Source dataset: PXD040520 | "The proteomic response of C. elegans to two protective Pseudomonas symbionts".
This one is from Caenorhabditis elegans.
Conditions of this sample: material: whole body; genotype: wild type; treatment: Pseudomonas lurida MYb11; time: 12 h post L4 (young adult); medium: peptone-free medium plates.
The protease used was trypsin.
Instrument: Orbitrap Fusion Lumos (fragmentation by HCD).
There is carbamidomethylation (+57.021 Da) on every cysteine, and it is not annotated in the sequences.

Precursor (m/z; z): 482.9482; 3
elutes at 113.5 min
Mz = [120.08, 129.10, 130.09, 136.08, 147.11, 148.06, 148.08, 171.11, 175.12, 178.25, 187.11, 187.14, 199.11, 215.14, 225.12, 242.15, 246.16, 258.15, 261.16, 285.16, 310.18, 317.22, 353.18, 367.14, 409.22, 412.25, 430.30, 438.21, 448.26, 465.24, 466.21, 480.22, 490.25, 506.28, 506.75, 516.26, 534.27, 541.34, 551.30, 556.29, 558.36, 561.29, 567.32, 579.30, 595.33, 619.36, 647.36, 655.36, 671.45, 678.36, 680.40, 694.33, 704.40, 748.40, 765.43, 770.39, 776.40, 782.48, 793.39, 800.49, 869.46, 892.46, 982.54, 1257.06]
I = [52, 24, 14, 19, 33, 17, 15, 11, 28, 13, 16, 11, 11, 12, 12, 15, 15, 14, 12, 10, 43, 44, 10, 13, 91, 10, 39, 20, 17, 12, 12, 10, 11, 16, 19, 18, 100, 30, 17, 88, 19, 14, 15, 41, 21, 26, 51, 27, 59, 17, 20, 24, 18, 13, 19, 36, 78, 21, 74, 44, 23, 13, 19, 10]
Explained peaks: 147.11 [y1 +K], 317.22 [y3 +GL], 430.30 [y4 +I], 558.36 [y5 +Q], 671.45 [y6 +L], 800.49 [y7 +E], 534.27 [b4], 647.36 [b5 +I], 776.40 [b6 +E], 129.10 [y1-H2O], 130.09 [y1-NH3], 541.34 [y5-NH3], 782.48 [y7-H2O], 516.26 [b4-H2O], 506.28 [a4], 619.36 [a5], 748.40 [a6], 412.25 [internal LQIG], 120.08 [Imm-F]
Call: FRETIELQIGLK (secure, 99%)
Mods: none
Molecular formula: C66H111N17O19
Precursor mass error: -1.0 ppm
Protein: Large ribosomal subunit protein uL1 (rpl-10a, Q9N4I4)
Location: 27-38
Taxon: Caenorhabditis elegans
Observed mass: 1445.823 Da